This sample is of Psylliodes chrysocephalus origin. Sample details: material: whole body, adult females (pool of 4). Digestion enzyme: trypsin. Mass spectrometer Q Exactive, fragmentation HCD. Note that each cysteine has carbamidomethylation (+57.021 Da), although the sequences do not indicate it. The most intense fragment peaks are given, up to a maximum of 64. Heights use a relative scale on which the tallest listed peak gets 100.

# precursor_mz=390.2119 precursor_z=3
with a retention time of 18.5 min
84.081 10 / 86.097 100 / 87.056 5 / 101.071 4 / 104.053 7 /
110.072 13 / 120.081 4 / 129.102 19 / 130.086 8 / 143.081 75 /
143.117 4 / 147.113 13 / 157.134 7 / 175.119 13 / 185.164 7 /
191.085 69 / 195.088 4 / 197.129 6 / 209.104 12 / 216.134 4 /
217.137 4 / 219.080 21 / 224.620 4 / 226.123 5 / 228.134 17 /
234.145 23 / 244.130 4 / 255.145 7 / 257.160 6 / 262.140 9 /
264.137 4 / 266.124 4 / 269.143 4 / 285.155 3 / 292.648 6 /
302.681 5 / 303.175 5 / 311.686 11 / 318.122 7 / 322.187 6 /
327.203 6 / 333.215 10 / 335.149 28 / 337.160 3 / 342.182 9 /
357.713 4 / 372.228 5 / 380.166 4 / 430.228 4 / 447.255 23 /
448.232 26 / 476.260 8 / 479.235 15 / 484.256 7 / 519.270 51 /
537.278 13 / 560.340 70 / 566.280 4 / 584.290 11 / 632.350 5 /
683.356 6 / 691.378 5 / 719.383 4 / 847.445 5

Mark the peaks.
imm L/I = 86.097 | imm Q = 101.071 | imm H = 110.072 | a2 = 157.134 | y1 = 175.119 | y3++ = 224.620 | b5++ = 269.143 | y2-NH3 = 318.122 | b3 = 322.187 | y2 = 335.149 | AHQ internal = 337.160 | y3 = 448.232 | y4 = 519.270 | b5 = 537.278 | y5 = 632.350 | y6 = 719.383 | y7 = 847.445

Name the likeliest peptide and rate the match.
#1 IAHQSLAICR | 99%